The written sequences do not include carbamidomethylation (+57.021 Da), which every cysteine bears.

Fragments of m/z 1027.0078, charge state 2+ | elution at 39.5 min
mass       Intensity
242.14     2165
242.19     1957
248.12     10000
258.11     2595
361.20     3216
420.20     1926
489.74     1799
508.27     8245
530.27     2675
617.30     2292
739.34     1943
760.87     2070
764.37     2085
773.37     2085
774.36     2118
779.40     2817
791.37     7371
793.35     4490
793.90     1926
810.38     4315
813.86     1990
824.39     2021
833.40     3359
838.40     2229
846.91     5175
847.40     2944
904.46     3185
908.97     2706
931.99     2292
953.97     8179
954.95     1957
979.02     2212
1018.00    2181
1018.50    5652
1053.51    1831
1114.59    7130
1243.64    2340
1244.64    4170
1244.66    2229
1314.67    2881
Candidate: LKQCSSSPLLEACAFLTQ
ID confidence: firm
Modified residues: only the fixed ones
Formula: C88H145N23O29S2
Monoisotopic mass: 2052.0020 Da
Matched intensity: 67%
Cleavages seen: 11 of 17
Species: Mus musculus
Measured neutral mass: 2052.001 Da
Residues whose order the peaks leave open: L1-K2, Q3-C4, P8-L10, C13-A14
Assigned peaks:
b2	242.19
y2	248.12
y3	361.20
y4	508.27
b4	530.27
b5	617.30
y6	739.34
b14-H2O 2+	764.37
b14 2+	773.37
b7	791.37
y7-NH3	793.35
y7	810.38
b15-NH3 2+	838.40
b15 2+	846.91
b17 2+	953.97
precursor-H2O 2+	1018.00
precursor-NH3 2+	1018.50
b10	1114.59
b11	1243.64
y11-H2O	1244.64
b12	1314.67

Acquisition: Sample from Mus musculus. Experimental condition: material: spleen macrophages; health: beta-thalassemia; genotype: Hbbth3/+ (heterozygous beta1/beta2 globin deletion). For digestion, trypsin was used. Acquired on timsTOF Pro 2.